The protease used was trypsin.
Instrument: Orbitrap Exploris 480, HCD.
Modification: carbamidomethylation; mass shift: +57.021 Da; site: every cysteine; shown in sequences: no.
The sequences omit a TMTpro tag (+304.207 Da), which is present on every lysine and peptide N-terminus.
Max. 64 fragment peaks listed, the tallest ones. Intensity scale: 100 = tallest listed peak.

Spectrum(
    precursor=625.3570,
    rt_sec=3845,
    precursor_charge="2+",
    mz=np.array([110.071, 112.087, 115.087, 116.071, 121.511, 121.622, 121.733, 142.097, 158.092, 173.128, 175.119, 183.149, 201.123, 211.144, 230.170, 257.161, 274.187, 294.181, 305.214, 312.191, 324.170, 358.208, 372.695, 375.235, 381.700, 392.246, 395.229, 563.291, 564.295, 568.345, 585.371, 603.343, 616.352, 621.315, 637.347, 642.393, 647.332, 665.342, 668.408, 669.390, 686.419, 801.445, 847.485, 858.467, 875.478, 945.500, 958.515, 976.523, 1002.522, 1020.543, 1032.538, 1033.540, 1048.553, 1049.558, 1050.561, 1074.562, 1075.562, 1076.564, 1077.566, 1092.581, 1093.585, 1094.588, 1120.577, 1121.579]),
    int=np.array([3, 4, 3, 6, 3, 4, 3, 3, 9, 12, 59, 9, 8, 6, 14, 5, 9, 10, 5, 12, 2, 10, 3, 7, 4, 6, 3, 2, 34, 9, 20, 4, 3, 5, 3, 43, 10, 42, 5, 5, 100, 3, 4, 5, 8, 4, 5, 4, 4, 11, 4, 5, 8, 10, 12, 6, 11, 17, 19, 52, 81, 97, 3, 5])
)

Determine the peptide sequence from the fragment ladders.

Taking the precursor at m/z 625.3570 with its charge of 2+, we get a neutral mass of 1248.699 Da.

y ladder (C-terminus first), start = water + proton (19.018):
y1 175.119: +156.101 = R
y2 274.187: +99.068 = V
y3 375.235: +101.048 = T
y5 585.371: +210.136 = a gap that could be L/I + P
y6 686.419: +101.048 = T
y7 801.445: +115.026 = D
y8 858.467: +57.022 = G
The gap from the last y ion to the whole peptide (MH+) is 391.24, which corresponds to S with the terminal +304.21

b series (read from the N-terminus; start 1.007, a proton):
b1 392.246: +391.239 = S with the terminal +304.21
b3 564.295: +172.049 = a gap that could be D + G
b4 665.342: +101.047 = T
b6 875.478: +210.136 = a gap that could be L/I + P
b7 976.523: +101.045 = T
Delta (MH+ - H2O - last b): 255.17 = a gap that could be R + V

Result: SGDT[gap 210.136]TVR, incomplete where a mass is shown.

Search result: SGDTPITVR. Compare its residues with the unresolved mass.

Gap 210.136 -> PI (210.137)
The peptide's calculated mass is 1248.700 Da.

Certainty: firm
Assigned peaks:
| m/z | ion |
|---|---|
| 112.087 | imm(R-17) |
| 158.092 | y1-17 |
| 173.128 | TV-28 internal |
| 175.119 | y1 |
| 183.149 | PI-28 internal |
| 201.123 | TV internal |
| 211.144 | PI internal |
| 257.161 | y2-17 |
| 274.187 | y2 |
| 294.181 | TPI-18 internal |
| 305.214 | tag ion |
| 312.191 | TPI internal |
| 358.208 | y3-17 |
| 375.235 | y3 |
| 392.246 | b1 |
| 564.295 | b3 |
| 568.345 | y5-17 |
| 585.371 | y5 |
| 616.352 | p-18(2+) |
| 637.347 | a4 |
| 647.332 | b4-18 |
| 665.342 | b4 |
| 668.408 | y6-18 |
| 669.390 | y6-17 |
| 686.419 | y6 |
| 801.445 | y7 |
| 847.485 | a6 |
| 858.467 | y8 |
| 875.478 | b6 |
| 958.515 | b7-18 |
| 976.523 | b7 |